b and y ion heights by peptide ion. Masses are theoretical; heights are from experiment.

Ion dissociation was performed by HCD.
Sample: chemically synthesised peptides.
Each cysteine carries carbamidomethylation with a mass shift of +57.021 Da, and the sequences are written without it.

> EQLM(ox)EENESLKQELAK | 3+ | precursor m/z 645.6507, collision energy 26
m/z 147.113, Int. 6 = y1
m/z 218.150, Int. 5 = y2
m/z 258.108, Int. 18 = b2
m/z 331.234, Int. 3 = y3
m/z 358.719, Int. 2 = y6^2
m/z 371.193, Int. 3 = b3
m/z 415.261, Int. 2 = y7^2
m/z 458.777, Int. 7 = y8^2
m/z 460.277, Int. 2 = y4
m/z 518.228, Int. 1 = b4
m/z 523.298, Int. 3 = y9^2
m/z 580.320, Int. 19 = y10^2
m/z 588.335, Int. 5 = y5
m/z 644.841, Int. 37 = y11^2
m/z 674.308, Int. 1 = b11^2
m/z 709.362, Int. 99 = y12^2
m/z 716.430, Int. 4 = y6
m/z 782.880, Int. 100 = y13^2
m/z 829.514, Int. 2 = y7
m/z 839.422, Int. 83 = y14^2
m/z 894.920, Int. 2 = b15^2
m/z 916.546, Int. 4 = y8
m/z 1159.632, Int. 2 = y10
m/z 1347.610, Int. 1 = b11

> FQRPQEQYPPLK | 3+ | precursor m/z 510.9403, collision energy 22
m/z 147.113, Int. 7 = y1
m/z 227.655, Int. 4 = y4^2
m/z 260.197, Int. 1 = y2
m/z 276.134, Int. 19 = b2
m/z 309.186, Int. 3 = y5^2
m/z 329.177, Int. 12 = b5^2
m/z 357.250, Int. 5 = y3
m/z 373.216, Int. 2 = y6^2
m/z 393.698, Int. 15 = b6^2
m/z 432.235, Int. 8 = b3
m/z 454.302, Int. 41 = y4
m/z 457.728, Int. 28 = b7^2
m/z 501.766, Int. 2 = y8^2
m/z 539.259, Int. 21 = b8^2
m/z 550.293, Int. 14 = y9^2
m/z 587.786, Int. 6 = b9^2
m/z 617.366, Int. 23 = y5
m/z 628.343, Int. 100 = y10^2
m/z 636.312, Int. 4 = b10^2
m/z 657.347, Int. 6 = b5
m/z 692.373, Int. 52 = y11^2
m/z 745.424, Int. 10 = y6
m/z 786.389, Int. 6 = b6
m/z 874.467, Int. 5 = y7
m/z 914.448, Int. 8 = b7
m/z 1077.511, Int. 3 = b8
m/z 1099.578, Int. 1 = y9

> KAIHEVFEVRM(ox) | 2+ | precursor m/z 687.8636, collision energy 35
m/z 166.053, Int. 100 = y1
m/z 200.139, Int. 24 = b2
m/z 313.223, Int. 36 = b3
m/z 421.223, Int. 33 = y3
m/z 450.282, Int. 37 = b4
m/z 531.755, Int. 54 = y8^2
m/z 579.325, Int. 24 = b5
m/z 588.298, Int. 17 = y9^2
m/z 678.393, Int. 11 = b6
m/z 697.334, Int. 31 = y5
m/z 796.402, Int. 48 = y6
m/z 825.462, Int. 12 = b7
m/z 925.445, Int. 59 = y7
m/z 954.504, Int. 23 = b8
m/z 1062.504, Int. 32 = y8